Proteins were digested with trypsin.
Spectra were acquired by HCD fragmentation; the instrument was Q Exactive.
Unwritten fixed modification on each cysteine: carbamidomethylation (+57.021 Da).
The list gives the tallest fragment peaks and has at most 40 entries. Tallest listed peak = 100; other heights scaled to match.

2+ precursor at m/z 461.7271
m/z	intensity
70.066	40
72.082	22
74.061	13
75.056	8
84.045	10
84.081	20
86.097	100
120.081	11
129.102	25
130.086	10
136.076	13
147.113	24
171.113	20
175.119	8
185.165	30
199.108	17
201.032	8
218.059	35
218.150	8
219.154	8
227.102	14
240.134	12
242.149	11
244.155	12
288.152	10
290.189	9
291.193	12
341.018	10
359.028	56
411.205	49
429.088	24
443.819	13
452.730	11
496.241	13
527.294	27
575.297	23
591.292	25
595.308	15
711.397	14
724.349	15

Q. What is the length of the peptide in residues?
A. Residues: 8.

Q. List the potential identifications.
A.
1) TPEVSFDK | very strong, 99%

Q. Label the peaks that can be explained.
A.
immonium P 70.066
immonium V 72.082
a1 74.061
immonium E-H2O 84.045
immonium K-NH3 84.081
immonium F 120.081
y1-H2O 129.102
y1-NH3 130.086
y1 147.113
a2 171.113
b2 199.108
y7++ 411.205
y4 496.241
y5 595.308
y6 724.349

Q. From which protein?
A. Complex I intermediate-associated protein 30, mitochondrial (Ndufaf1, Q9CWX2), residues 78 to 85.